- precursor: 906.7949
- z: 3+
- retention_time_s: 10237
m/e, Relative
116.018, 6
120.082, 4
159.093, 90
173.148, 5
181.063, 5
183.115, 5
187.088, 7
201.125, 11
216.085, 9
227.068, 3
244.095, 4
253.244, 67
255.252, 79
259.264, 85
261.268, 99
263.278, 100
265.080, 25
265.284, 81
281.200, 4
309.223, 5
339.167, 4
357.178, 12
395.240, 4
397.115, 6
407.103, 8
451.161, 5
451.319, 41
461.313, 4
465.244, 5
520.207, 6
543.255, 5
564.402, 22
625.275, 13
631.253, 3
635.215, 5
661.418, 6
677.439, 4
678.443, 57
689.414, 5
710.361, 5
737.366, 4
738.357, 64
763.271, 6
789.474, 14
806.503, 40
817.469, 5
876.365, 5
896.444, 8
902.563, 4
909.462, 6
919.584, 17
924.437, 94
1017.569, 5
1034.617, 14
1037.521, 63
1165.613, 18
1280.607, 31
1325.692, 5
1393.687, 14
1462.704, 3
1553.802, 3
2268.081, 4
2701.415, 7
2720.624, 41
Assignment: [TMTpro]-C[Carbamidomethyl]C[Carbamidomethyl]LWIQDLC[Carbamidomethyl]MDLQNLK[TMTpro]
Conf.: 99%
Mods: a TMTpro tag on the N-terminus, carbamidomethylation on C1, carbamidomethylation on C2, carbamidomethylation on C9 and a TMTpro tag on K16; Calculated mass: 2717.3659 Da; Share of listed intensity explained: 46%; Bonds covered: 14 of 15; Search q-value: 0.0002; Order taken from the database: C9-M10
Fragment annotation: 451.319 -> y1, 564.402 -> y2, 678.443 -> y3, 806.503 -> y4, 919.584 -> y5, 1034.617 -> y6, 1325.692 -> y8, 1553.802 -> y10, 465.244 -> b1, 625.275 -> b2, 738.357 -> b3, 924.437 -> b4, 1037.521 -> b5, 1280.607 -> b7, 1393.687 -> b8, 661.418 -> y3-NH3, 789.474 -> y4-NH3, 395.240 -> y4-NH3^2, 902.563 -> y5-NH3, 710.361 -> a3, 896.444 -> a4, 357.178 -> internal IQD, 407.103 -> internal C[Carbamidomethyl]MD, 543.255 -> internal WIQD, 159.093 -> immonium W

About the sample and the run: Sample: Cricetulus griseus. Experimental condition: run type: fraction series; strain: CHO-K1 GS; material: cells; extract: tryptic peptides, high pH reversed-phase fraction; fraction: fraction 4. The peptides result from digestion with trypsin. The peptides were measured on timsTOF Pro.